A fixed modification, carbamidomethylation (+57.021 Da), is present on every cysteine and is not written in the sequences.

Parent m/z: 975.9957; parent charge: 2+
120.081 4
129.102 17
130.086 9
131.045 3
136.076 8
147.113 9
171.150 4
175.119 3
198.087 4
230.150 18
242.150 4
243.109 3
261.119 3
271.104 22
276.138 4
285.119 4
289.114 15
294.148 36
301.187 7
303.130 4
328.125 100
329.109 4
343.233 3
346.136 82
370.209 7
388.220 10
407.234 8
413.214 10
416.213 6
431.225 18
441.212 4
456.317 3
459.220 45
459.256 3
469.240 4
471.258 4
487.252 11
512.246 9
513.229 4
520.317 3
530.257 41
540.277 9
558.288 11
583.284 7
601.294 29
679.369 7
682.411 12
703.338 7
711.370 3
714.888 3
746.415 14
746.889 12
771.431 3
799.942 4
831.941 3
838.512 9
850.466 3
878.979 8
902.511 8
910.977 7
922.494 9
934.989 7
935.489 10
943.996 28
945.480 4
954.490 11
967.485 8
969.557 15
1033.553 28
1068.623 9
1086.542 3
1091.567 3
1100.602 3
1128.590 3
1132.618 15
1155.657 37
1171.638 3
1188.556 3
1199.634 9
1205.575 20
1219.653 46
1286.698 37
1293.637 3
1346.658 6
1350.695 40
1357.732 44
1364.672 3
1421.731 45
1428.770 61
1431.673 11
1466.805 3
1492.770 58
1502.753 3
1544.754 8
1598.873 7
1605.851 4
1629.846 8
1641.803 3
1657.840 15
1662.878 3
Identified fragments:
147.11	y_1 +K
294.15	y_2 +M[Oxidation]
407.23	y_3 +I
520.32	y_4 +L
746.42	y_6 +PE
902.51	y_7 +R
1033.55	y_8 +M
1132.62	y_9 +V
1219.65	y_10 +S
1350.70	y_11 +M
1421.73	y_12 +A
711.37	y_12^2
1492.77	y_13 +A
746.89	y_13^2
1605.85	y_14 +I
1662.88	y_15 +G
831.94	y_15^2
910.98	y_17^2 +GT
131.05	b_1 +[Carbamyl]-S
289.11	b_3 +GT
346.14	b_4 +G
459.22	b_5 +I
530.26	b_6 +A
601.29	b_7 +A
1205.58	b_12
1431.67	b_14 +PE
1544.75	b_15 +L
1657.84	b_16 +I
129.10	y_1-H2O
130.09	y_1-NH3
230.15	y_2-CH4SO
276.14	y_2-H2O
343.23	y_3-CH4SO
456.32	y_4-CH4SO
682.41	y_6-CH4SO
838.51	y_7-CH4SO
969.56	y_8-CH4SO
1068.62	y_9-CH4SO
1155.66	y_10-CH4SO
1286.70	y_11-CH4SO
1357.73	y_12-CH4SO
679.37	y_12-CH4SO^2
1428.77	y_13-CH4SO
714.89	y_13-CH4SO^2
1598.87	y_15-CH4SO
799.94	y_15-CH4SO^2
878.98	y_17-CH4SO^2
271.10	b_3-H2O
328.13	b_4-H2O
441.21	b_5-H2O
512.25	b_6-H2O
583.28	b_7-H2O
1188.56	b_12-NH3
261.12	a_3
431.23	a_5
1629.85	a_16
944.00	p-CH4SO^2
967.49	p-NH3^2
242.15	GIA internal
Interpretation: [Carbamyl]-SGTGIAAMSVMRPELIM[Oxidation]K
Conf.: strong, 90%
Modifications: carbamylation on the N-terminus and oxidation on M17
Formula: C81H143N23O26S3
Stretches of unproven order: G2-T3, P13-E14

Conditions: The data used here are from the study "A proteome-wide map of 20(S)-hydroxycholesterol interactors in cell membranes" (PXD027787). Source species: Mus musculus. Experimental condition: strain: NIH3T3; material: cell lysate; extract: biotinylated 20(S)-hydroxycholesterol probe pulldown. Digested with trypsin. Fragmentation was done with HCD.